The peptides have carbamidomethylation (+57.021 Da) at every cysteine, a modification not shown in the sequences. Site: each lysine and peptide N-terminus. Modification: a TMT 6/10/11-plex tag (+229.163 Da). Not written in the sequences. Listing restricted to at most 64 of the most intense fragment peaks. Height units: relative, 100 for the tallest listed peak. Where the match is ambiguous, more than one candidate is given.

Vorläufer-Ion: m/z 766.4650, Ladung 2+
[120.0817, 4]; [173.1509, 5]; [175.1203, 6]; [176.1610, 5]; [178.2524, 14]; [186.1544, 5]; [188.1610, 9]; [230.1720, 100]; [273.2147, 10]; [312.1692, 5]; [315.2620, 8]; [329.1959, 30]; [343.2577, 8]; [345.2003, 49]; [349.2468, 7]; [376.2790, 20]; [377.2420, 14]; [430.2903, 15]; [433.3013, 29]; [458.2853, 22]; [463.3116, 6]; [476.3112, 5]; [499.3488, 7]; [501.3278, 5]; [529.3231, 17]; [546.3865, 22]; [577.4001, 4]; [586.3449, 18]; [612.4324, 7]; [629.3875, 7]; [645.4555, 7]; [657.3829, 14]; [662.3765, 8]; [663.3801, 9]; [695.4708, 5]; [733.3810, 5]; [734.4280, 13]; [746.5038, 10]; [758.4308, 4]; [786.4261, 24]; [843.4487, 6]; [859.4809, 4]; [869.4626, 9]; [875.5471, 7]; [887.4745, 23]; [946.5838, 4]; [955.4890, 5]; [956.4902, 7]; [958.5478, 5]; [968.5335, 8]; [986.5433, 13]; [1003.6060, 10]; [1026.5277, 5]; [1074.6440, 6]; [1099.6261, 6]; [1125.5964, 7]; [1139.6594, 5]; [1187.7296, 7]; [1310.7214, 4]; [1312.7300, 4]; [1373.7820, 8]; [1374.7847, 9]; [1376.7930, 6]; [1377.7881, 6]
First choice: DLAGAETVLGK - high, 99%
Modified residues: only the fixed ones; Formula: C62[13C]8H120N14[15N]2O21; Calculated monoisotopic mass: 1530.9023 Da; Error: +8.6 ppm; Matched intensity: 63%; Species: Desulfitobacterium hafniense
Assigned peaks:
[120.0817, 4] (none); [173.1509, 5] (none); [175.1203, 6] (none); [176.1610, 5] (none); [178.2524, 14] (none); [186.1544, 5] (none); [188.1610, 9] (none); [230.1720, 100] (intact tag); [273.2147, 10] (none); [312.1692, 5] (none); [315.2620, 8] (none); [329.1959, 30] (none); [343.2577, 8] (none); [345.2003, 49] (b1); [349.2468, 7] (none); [376.2790, 20] (y1); [377.2420, 14] (none); [430.2903, 15] (a2); [433.3013, 29] (y2); [458.2853, 22] (b2); [463.3116, 6] (none); [476.3112, 5] (none); [499.3488, 7] (none); [501.3278, 5] (a3); [529.3231, 17] (b3); [546.3865, 22] (y3); [577.4001, 4] (none); [586.3449, 18] (b4); [612.4324, 7] (none); [629.3875, 7] (a5); [645.4555, 7] (y4); [657.3829, 14] (b5); [662.3765, 8] (none); [663.3801, 9] (none); [695.4708, 5] (none); [733.3810, 5] (none); [734.4280, 13] (none); [746.5038, 10] (y5); [758.4308, 4] (a6); [786.4261, 24] (b6); [843.4487, 6] (none); [859.4809, 4] (a7); [869.4626, 9] (b7-H2O); [875.5471, 7] (y6); [887.4745, 23] (b7); [946.5838, 4] (y7); [955.4890, 5] (none); [956.4902, 7] (none); [958.5478, 5] (a8); [968.5335, 8] (b8-H2O); [986.5433, 13] (b8); [1003.6060, 10] (y8); [1026.5277, 5] (none); [1074.6440, 6] (y9); [1099.6261, 6] (b9); [1125.5964, 7] (none); [1139.6594, 5] (none); [1187.7296, 7] (y10); [1310.7214, 4] (none); [1312.7300, 4] (none); [1373.7820, 8] (none); [1374.7847, 9] (none); [1376.7930, 6] (none); [1377.7881, 6] (none)

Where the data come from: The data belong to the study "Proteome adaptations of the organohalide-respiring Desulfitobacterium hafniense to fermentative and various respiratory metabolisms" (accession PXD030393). The analysed material came from Desulfitobacterium hafniense DCB-2. Sample conditions: strain: DCB-2; material: cells; extract: OFF-Gel peptide fraction; fraction: 01. Digestion of the proteins employed trypsin. For these measurements the instrument was Orbitrap Fusion Lumos and fragmentation was done by HCD.